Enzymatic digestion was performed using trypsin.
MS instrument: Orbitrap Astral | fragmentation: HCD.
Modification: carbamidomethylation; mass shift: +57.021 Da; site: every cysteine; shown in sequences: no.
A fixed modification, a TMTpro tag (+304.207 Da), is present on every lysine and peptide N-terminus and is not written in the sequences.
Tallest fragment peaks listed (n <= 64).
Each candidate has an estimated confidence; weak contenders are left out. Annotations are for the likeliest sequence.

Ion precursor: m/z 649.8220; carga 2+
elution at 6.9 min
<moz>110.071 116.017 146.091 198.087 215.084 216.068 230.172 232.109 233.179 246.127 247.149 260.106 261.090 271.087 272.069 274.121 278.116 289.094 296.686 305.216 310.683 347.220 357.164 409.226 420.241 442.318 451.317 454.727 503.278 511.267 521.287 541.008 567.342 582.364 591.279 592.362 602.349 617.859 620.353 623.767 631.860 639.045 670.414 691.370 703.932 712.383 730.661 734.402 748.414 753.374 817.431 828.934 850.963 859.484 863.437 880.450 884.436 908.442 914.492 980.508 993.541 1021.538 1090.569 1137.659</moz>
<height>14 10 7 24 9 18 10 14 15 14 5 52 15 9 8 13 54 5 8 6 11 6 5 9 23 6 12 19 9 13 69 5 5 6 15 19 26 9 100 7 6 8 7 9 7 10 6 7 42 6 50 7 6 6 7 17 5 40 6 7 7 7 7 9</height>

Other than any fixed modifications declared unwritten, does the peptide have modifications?
Negative.

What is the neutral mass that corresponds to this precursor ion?
1297.629 Da. Working: subtract the proton mass 1.00728 from the m/z, then multiply by 2.

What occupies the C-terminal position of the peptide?
V, that is, valine.

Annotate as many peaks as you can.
[(278.116, "y2 +CV"), (420.241, "b1 +D"), (521.287, "b2 +T"), (620.353, "b3 +V"), (748.414, "b4 +Q"), (908.442, "b5 +C"), (260.106, "y2-H2O"), (503.278, "b2-H2O"), (602.349, "b3-H2O"), (592.362, "a3"), (880.450, "a5"), (305.216, "intact tag")]

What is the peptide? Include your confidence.
1. DTVQCLCV | 0.99

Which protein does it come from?
Myelin-associated glycoprotein (MAG, P20916), residues 426 to 433.

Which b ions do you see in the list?
b1, b2, b3, b4 and b5.

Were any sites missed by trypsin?
It has none.